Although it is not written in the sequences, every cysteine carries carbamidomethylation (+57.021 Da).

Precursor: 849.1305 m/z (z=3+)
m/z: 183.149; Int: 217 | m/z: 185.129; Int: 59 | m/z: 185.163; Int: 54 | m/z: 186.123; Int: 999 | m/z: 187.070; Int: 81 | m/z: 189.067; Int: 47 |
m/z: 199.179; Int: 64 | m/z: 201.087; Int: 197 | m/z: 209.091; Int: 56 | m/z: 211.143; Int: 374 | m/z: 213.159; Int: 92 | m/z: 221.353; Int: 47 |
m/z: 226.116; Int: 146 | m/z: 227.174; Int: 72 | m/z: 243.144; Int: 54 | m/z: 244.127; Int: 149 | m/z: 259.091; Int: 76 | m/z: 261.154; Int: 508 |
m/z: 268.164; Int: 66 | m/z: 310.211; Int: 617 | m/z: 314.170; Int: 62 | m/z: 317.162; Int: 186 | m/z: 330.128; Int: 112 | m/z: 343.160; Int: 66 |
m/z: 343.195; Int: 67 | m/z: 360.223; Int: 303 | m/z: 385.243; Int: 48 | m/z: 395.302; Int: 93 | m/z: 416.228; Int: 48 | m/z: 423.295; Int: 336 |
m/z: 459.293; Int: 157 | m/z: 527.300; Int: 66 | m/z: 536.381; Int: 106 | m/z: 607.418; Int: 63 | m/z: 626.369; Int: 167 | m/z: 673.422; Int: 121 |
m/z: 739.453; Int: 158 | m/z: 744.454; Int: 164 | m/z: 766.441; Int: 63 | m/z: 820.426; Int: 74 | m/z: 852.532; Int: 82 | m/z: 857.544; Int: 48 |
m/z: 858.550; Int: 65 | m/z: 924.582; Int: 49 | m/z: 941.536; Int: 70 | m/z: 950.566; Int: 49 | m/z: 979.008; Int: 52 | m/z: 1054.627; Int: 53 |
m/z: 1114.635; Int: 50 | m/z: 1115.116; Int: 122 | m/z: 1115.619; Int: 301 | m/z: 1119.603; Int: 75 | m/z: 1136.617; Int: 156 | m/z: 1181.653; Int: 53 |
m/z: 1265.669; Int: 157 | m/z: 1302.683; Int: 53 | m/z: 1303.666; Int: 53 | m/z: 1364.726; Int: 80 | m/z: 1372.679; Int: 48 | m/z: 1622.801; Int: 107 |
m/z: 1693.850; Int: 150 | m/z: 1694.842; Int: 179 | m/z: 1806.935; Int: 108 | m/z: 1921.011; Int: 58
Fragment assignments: 261.154 -> y2 | 360.223 -> y3 | 459.293 -> y4 | 673.422 -> y6 | 744.454 -> y7 | 857.544 -> y8 | 1136.617 -> y11 | 1265.669 -> y12 | 1364.726 -> y13 | 1622.801 -> y15 | 1693.850 -> y16 | 1806.935 -> y17 | 1115.116 -> y21++ | 189.067 -> b2 | 317.162 -> b3 | 527.300 -> b5 | 626.369 -> b6 | 739.453 -> b7 | 852.532 -> b8 | 1181.653 -> b11 | 243.144 -> y2-H2O | 244.127 -> y2-NH3 | 343.195 -> y3-NH3 | 1119.603 -> y11-NH3 | 979.008 -> b19-NH3++ | 310.211 -> internal PLV | 314.170 -> internal IAE | 330.128 -> internal AEE | 385.243 -> internal ATLV | 423.295 -> internal PLVI | 536.381 -> internal PLVII | 607.418 -> internal PLVIIA | 1115.619 -> y21++ 13C | 1694.842 -> y16 13C
Potential peptides:
  MGKPLVIIAEEVEGEALATLVVNK with a sodium ion in place of a proton (+21.982 Da) (unlocalised): 90%
Protein: Chaperonin GroEL (groEL, A0A0K2G9S5); Organism: Nitrospira moscoviensis

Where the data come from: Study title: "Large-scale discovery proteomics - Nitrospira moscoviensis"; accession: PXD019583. Origin (species): Nitrospira moscoviensis. Conditions of this sample: run type: fraction series; strain: M-1; genome: NZ_CP011801.1; material: cells; medium: NOB mineral salts medium with nitrite; setting: membrane bioreactor, steady state; extract: soluble protein fraction, high pH reversed-phase fractionated; fraction: high pH fraction 7. The proteins had been digested by trypsin. Instrument used: Q Exactive.